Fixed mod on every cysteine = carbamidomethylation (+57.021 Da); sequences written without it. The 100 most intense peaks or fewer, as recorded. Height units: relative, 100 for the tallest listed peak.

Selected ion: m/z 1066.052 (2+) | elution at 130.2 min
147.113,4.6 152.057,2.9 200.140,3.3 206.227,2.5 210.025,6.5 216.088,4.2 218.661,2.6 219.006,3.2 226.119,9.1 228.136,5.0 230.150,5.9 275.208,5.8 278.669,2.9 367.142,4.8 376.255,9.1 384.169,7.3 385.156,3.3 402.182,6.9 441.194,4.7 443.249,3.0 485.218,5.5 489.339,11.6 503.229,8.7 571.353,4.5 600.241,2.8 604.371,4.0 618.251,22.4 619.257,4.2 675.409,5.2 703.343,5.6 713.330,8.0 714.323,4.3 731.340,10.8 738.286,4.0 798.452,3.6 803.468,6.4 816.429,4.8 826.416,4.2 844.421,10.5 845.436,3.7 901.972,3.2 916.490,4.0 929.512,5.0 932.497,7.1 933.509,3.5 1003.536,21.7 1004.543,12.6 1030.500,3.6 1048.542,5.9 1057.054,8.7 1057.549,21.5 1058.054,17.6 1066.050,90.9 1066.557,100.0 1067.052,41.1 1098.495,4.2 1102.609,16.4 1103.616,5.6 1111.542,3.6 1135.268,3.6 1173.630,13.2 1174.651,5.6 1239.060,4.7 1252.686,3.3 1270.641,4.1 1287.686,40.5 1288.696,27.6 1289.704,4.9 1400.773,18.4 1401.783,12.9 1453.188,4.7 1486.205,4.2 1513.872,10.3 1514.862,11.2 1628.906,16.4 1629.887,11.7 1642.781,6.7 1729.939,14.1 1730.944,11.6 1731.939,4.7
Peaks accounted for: 147.113 y1+, 275.208 y2+, 376.255 y3+, 489.339 y4+, 604.371 y5+, 675.409 y6+, 803.468 y7+, 932.497 y8+, 1003.536 y9+, 1102.609 y10+, 1173.630 y11+, 1287.686 y12+, 1400.773 y13+, 731.340 b6+, 844.421 b7+, 1642.781 b15+, 1270.641 y12-NH3+, 713.330 b6-H2O+, 714.323 b6-NH3+, 826.416 b7-H2O+, 1111.542 b10-NH3+, 703.343 a6+, 816.429 a7+, 1057.054 precursor-H2O++, 1057.549 precursor-NH3++, 1066.050 precursor++, 200.140 int. LN-CO, 228.136 int. LN, 230.150 int. KT, 933.509 y8+ iso1, 1004.543 y9+ iso1, 1058.054 precursor-NH3++ iso1, 1066.557 precursor++ iso1, 1067.052 precursor++ iso2, 1103.616 y10+ iso1, 1288.696 y12+ iso1, 1289.704 y12+ iso2, 1401.783 y13+ iso1
Rank 1: [Acetyl]-MNKTDVLNAVAEQADLTKK [0.35]; else [Acetyl]-MNKTDLVNAVAEQADLTKK [0.30]; else MNK[Acetyl]TDLVNAVAEQADLTKK [0.05]

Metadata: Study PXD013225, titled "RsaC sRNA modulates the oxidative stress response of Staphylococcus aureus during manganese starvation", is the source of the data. This sample is of Staphylococcus aureus origin. Conditions of this sample: material: cytoplasmic proteins; method: label-free nanoLC-MS/MS. Protein cleavage by trypsin.